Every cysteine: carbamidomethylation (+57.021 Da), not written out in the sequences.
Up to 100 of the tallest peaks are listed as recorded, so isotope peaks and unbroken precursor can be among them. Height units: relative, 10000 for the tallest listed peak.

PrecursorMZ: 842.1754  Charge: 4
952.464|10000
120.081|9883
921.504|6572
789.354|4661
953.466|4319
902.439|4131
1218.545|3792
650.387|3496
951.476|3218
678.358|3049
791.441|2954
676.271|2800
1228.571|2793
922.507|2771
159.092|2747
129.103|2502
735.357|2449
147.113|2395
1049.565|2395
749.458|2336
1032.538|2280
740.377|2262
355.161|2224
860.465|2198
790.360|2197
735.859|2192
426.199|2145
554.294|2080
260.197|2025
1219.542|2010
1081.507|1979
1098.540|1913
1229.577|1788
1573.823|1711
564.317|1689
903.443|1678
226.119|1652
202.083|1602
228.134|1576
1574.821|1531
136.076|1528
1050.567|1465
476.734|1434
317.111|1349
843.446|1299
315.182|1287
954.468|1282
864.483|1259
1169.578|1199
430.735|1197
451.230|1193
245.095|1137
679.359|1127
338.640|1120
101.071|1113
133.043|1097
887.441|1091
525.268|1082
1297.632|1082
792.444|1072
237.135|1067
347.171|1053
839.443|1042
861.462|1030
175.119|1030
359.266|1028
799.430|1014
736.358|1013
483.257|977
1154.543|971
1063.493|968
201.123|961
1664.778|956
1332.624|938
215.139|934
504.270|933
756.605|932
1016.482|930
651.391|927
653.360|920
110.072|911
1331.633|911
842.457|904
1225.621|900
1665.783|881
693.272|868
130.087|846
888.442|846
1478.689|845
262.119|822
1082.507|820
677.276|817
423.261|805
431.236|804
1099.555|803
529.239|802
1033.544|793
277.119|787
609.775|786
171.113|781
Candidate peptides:
1. NREEM[Oxidation]LLNSDIFWKPQEAVQGDVGSFVLK [99%]
Mods: oxidation on M5
Molecular formula: C150H233N39O47S
Theoretical neutral mass: 3364.6762 Da
Precursor mass error: -1.1 ppm
Matched intensity: 48%
Bonds covered: 18 of 28
From protein: 2-hydroxyacyl-CoA lyase 2 (ILVBL, A1L0T0)
Position in protein: 376-404
Organism: Homo sapiens
Measured neutral mass: 3364.672 Da
Order taken from the database: N1-E4, S9-D10, P15-V19, G24-F26
Fragment matches:
  101.071 imm. Q
  120.081 imm. F
  129.103 y1-H2O
  130.087 y1-NH3
  147.113 y1
  159.092 imm. W
  260.197 y2
  317.111 int NSD
  338.640 b5++
  355.161 int PQE
  359.266 y3
  426.199 int PQEA
  483.257 int KPQE
  525.268 int PQEAV
  529.239 b4
  609.775 b10++
  650.387 y6
  651.391 y6 iso1
  676.271 b5
  677.276 b5 iso1
  749.458 y7
  789.354 b6
  790.360 b6 iso1
  864.483 y8
  902.439 b7
  903.443 b7 iso1
  921.504 y9
  922.507 y9 iso1
  1016.482 b8
  1049.565 y10
  1050.567 y10 iso1
  1154.543 b10-CH4SO
  1218.545 b10
  1219.542 b10 iso1
  1331.633 b11
  1478.689 b12
  1573.823 y15
  1574.821 y15 iso1
  1664.778 b13
  1665.783 b13 iso1

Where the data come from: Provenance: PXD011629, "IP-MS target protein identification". The peptides come from proteins digested with trypsin. MS/MS fragmentation: HCD.